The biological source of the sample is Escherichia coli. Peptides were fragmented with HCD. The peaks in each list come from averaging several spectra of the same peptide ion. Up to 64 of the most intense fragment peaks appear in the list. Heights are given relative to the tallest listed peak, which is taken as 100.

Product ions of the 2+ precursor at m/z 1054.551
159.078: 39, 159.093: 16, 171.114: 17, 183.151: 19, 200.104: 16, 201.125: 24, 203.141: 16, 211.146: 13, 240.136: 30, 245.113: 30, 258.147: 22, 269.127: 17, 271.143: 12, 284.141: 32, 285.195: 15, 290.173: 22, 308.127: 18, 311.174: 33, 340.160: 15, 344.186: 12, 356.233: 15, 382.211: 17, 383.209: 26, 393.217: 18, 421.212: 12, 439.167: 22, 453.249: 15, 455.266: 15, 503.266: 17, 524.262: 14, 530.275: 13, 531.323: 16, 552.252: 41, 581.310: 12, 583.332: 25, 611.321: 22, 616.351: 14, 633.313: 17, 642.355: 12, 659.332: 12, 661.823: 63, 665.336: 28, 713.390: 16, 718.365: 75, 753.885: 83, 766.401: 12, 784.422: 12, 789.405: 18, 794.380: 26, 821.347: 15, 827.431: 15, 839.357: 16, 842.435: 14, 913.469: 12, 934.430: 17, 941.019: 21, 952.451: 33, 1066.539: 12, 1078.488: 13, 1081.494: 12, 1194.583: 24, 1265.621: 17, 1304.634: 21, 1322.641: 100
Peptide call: ISGYMLESALEAGLAAAGLSAL
How sure: confident
Other possibilities: none found
Calculated monoisotopic mass: 2107.0871 Da; Cleavages seen: 13 of 21; Protein match: Phosphoglucosamine mutase (glmM, P31120); Residues: 53-74; Organism: Escherichia coli
Fragment annotation:
  200.104 internal AAG
  201.125 b2
  203.141 y2
  240.136 b3-H2O
  258.147 b3
  271.143 internal AAAG
  290.173 y3
  308.127 internal SGY
  393.217 a4
  421.212 b4
  439.167 internal SGYM
  524.262 a5
  531.323 y6
  552.252 b5
  665.336 b6
  794.380 b7
  952.451 b9
  1194.583 b11
  1265.621 b12
  1304.634 b13-H2O
  1322.641 b13